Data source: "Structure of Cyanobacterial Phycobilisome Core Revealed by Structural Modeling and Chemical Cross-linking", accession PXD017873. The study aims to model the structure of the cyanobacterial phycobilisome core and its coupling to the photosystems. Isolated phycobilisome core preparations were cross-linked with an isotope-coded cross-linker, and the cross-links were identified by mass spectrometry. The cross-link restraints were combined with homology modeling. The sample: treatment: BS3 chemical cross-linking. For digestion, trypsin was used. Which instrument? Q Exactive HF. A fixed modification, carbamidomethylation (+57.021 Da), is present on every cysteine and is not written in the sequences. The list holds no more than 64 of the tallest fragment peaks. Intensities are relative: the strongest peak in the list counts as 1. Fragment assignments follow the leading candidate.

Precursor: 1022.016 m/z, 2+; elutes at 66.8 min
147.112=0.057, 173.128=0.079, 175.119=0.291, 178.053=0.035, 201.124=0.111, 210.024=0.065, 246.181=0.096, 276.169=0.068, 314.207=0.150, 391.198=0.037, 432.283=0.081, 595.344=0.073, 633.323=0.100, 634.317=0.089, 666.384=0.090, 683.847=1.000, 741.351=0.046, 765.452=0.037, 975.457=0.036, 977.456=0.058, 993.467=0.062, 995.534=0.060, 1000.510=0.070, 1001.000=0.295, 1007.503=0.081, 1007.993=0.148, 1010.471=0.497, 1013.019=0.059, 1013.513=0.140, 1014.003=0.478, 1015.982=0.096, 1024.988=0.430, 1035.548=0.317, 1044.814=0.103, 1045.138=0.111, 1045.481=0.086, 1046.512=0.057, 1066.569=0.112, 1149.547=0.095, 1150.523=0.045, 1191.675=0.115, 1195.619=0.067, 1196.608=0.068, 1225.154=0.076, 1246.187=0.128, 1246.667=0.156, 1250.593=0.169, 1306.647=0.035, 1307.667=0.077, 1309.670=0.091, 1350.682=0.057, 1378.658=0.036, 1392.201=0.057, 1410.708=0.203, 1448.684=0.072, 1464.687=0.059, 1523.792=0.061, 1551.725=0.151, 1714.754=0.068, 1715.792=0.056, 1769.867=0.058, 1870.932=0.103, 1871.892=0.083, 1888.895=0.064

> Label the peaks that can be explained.
1410.708: y13, 1013.513: precursor-NH3^2+, 1066.569: y10, 633.323: b5, 246.181: y2, 1149.547: b10, 1309.670: y12, 666.384: y6, 432.283: y4, 595.344: y5, 1448.684: b13, 276.169: b2, 1195.619: y11, 1523.792: y14, 995.534: y9, 1013.019: precursor-H2O^2+, 977.456: b8, 147.112: y1, 765.452: y7, 391.198: b3

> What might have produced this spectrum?
KFDEITNEATEVAYSVVK
Assignment confidence: secure

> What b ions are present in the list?
b2, b3, b5, b8, b10 and b13.